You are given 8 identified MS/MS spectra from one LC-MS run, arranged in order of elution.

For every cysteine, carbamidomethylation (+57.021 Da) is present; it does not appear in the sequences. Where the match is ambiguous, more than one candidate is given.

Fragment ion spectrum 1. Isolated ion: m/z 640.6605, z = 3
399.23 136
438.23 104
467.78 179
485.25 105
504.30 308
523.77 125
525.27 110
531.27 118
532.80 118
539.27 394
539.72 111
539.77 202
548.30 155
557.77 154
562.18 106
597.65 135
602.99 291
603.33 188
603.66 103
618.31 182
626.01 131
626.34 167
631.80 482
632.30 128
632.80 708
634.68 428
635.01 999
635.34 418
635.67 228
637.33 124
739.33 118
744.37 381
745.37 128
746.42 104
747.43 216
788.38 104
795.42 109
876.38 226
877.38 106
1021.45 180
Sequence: TTQRQEIESTNKSREL [0.90]
Fragment matches: precursor-H2O+++ = 635.01, b6+ = 744.37, y4+ = 504.30, y8++ = 467.78, y3-H2O+ = 399.23, y5+ = 632.30, b6+ isotope = 745.37, y13++ = 795.42

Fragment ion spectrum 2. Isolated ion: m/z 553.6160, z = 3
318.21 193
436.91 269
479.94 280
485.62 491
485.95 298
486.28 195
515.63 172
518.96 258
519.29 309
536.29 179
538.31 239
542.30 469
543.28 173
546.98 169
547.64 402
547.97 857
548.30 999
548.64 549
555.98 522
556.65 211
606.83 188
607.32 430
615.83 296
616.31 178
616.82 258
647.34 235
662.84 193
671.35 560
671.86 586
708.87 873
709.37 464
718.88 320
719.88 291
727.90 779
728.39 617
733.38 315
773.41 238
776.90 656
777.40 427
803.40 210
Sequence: NKGKHGFSDNQKLW [0.99]
Fragment matches: y12++ = 708.87, b13++ = 727.90, b12++ = 671.35, b11++ = 607.32, y8++ = 519.29, y7-H2O++ = 436.91, y6+ = 803.40, b9++ = 486.28, y2+ = 318.21, y10++ = 616.31

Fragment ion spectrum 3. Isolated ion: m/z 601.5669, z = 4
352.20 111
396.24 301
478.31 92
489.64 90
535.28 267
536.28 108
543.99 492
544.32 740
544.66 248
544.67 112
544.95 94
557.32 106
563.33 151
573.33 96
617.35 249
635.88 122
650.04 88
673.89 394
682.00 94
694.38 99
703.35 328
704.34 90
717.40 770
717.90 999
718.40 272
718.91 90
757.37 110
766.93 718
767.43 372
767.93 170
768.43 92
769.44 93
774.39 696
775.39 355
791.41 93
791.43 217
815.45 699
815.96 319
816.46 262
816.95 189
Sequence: GGYKEPAAPVSIQRSAPGGGGKRY [0.90]
Fragment matches: y14++ = 717.40, y16+++ = 544.32, y15++ = 766.93, y16++ = 815.45, b8+ = 774.39, y13++ = 673.89, b8+ isotope = 775.39, b7+ = 703.35, y8++ = 396.24, b5+ = 535.28, y12++ = 617.35, y8+ = 791.43, y5-NH3+ = 563.33, b7++ = 352.20, b8-NH3+ = 757.37, b5+ isotope = 536.28, y7+ = 694.38, b7+ isotope = 704.34, b13++ = 650.04

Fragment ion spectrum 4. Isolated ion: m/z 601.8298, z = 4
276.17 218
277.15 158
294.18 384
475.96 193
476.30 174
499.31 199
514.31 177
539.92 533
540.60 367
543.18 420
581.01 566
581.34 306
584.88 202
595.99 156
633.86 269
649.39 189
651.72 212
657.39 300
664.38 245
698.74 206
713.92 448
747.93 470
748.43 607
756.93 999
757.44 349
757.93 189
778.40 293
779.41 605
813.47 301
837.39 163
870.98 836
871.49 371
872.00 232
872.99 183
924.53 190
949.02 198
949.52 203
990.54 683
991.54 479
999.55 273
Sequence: KRLISKALEEEQSLDVGTIQF [0.90]
Fragment matches: b13++ = 756.93, b15++ = 870.98, y7+ = 779.41, b15+++ = 581.01, y2+ = 294.18, b14++ = 813.47, b18++ = 999.55, y6+ = 664.38, y2-H2O+ = 276.17, b17++ = 949.52, b10++ = 584.88, b12+++ = 475.96, b11++ = 649.39

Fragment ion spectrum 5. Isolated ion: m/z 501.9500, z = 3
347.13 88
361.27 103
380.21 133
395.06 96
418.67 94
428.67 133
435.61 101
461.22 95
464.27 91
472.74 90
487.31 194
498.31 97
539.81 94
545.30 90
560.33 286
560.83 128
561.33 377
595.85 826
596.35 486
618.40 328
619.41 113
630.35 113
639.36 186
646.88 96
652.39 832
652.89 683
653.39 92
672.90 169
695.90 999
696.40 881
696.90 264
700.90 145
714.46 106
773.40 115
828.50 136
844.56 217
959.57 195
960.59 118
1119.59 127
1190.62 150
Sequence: ISIACDLIKETKL [0.99]
Fragment matches: y12++ = 695.90, y11++ = 652.39, y10++ = 595.85, y5+ = 618.40, y9++ = 560.33, y7+ = 844.56, y8+ = 959.57, y10+ = 1190.62, y9+ = 1119.59, y8+ isotope = 960.59, b7+ = 773.40, y5+ isotope = 619.41, y6-NH3+ = 714.46, y3+ = 361.27, y12+++ = 464.27, b5+ = 545.30

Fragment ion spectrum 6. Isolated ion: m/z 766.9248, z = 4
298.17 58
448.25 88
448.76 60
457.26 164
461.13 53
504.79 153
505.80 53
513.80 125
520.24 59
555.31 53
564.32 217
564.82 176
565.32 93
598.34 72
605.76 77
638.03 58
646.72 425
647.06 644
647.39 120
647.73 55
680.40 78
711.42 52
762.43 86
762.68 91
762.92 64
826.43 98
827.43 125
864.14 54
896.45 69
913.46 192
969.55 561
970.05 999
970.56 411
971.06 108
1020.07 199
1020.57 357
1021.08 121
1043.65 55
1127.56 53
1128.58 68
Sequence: RCIPALDSLTPANEDQKIGIEIIKRTL [0.90]
Fragment matches: y17++ = 970.05, y17+++ = 647.06, y18++ = 1020.57, b10++ = 564.32, b8+ = 913.46, b8++ = 457.26, b15++ = 827.43, b9++ = 513.80, b7+ = 826.43, precursor-H2O++++ = 762.68, b5+ = 598.34, b8-NH3+ = 896.45, b10+ = 1127.56, b6+ = 711.42

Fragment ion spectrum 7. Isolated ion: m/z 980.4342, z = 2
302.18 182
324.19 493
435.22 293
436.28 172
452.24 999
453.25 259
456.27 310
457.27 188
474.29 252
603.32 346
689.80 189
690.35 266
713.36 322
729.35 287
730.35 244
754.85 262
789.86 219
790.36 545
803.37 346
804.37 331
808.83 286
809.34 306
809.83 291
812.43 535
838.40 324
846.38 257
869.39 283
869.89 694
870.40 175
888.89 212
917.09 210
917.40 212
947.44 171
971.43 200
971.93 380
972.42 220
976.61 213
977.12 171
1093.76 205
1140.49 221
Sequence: VSTSVESMDWDSAIQTGF [0.90]
Fragment matches: y4+ = 452.24, y3+ = 324.19, precursor-H2O++ = 971.93, b6+ = 603.32, b8-H2O+ = 803.37, y8+ = 838.40, b5-H2O+ = 456.27, y4-NH3+ = 435.22, b7+ = 690.35, y4+ isotope = 453.25, b5+ = 474.29

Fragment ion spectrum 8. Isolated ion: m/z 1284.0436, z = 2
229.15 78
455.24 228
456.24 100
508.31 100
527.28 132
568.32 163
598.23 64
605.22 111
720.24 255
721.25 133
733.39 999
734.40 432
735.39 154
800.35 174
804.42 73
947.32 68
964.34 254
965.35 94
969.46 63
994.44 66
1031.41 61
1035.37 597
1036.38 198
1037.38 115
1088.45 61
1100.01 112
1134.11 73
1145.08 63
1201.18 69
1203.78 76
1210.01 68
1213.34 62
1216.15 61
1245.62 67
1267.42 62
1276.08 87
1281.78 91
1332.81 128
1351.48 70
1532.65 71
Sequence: DACSGNDPFAPSEGSAEAAPELDLF [0.90]
Fragment matches: y6+ = 733.39, b10+ = 1035.37, y6+ isotope = 734.40, b7+ = 720.24, b9+ = 964.34, b10+ isotope = 1036.38, b8-NH3+ = 800.35, b7+ isotope = 721.25, b6+ = 605.22, b9+ isotope = 965.35, y7+ = 804.42, y15+ = 1532.65, b9-NH3+ = 947.32

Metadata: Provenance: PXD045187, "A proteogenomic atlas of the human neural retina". The specimen is from Homo sapiens. Sample details: material: neural retina; clinical group: healthy (no visual impairment). Digestion was done with chymotrypsin. The experiment used timsTOF Pro 2 as its mass spectrometer. MS2 resolution: low (0.5 m/z tolerance).